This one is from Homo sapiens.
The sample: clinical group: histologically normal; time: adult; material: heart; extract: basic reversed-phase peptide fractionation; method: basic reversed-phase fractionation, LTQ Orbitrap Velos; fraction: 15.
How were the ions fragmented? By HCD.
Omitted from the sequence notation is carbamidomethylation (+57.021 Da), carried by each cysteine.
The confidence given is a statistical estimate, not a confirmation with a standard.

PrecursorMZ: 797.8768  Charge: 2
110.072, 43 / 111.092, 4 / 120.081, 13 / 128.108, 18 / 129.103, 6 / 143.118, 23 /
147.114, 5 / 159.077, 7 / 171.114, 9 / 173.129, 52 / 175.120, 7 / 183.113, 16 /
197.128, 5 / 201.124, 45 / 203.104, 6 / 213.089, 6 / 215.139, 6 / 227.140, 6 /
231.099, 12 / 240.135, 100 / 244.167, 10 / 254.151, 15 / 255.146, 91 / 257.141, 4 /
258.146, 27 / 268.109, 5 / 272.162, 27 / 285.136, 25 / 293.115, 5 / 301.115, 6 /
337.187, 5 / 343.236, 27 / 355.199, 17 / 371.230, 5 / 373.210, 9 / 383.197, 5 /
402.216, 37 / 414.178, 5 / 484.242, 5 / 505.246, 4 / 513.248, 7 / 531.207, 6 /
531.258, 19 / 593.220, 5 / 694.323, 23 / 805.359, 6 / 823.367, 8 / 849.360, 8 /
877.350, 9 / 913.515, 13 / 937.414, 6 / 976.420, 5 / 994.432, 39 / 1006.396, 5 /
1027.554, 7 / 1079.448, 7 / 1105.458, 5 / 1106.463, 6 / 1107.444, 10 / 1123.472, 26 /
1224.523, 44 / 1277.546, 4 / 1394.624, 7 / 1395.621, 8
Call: VTGLTEGNEYEFHV
Match confidence: 99%
Modifications: none
Theoretical neutral mass: 1593.7311 Da
Mass error: +5.0 ppm
Matched intensity: 83%
Source protein: Titin (TTN, Q8WZ42)
Organism: Homo sapiens
Order taken from the database: V1-T2, H13-V14
Interpreted peaks: imm H = 110.072 | imm F = 120.081 | int. GL-28 = 143.118 | int. TG = 159.077 | int. GL = 171.114 | a2 = 173.129 | b2-18 = 183.113 | int. LT-18 = 197.128 | b2 = 201.124 | int. TE-28 = 203.104 | int. TE-18 = 213.089 | int. LT = 215.139 | int. TE = 231.099 | b3-18 = 240.135 | int. TGL-18 = 254.151 | y2 = 255.146 | int. FH-28 = 257.141 | b3 = 258.146 | int. TGL = 272.162 | int. FH = 285.136 | int. EY = 293.115 | int. EGN = 301.115 | a4 = 343.236 | b4 = 371.230 | int. TGLT = 373.210 | y3 = 402.216 | int. EFH = 414.178 | y4-18 = 513.248 | y4 = 531.258 | y5 = 694.323 | y6-18 = 805.359 | y6 = 823.367 | y7 = 937.414 | y8-18 = 976.420 | y8 = 994.432 | y9-18 = 1105.458 | y9-18+i = 1106.463 | y9 = 1123.472 | y10 = 1224.523 | y12 = 1394.624 | y12+i = 1395.621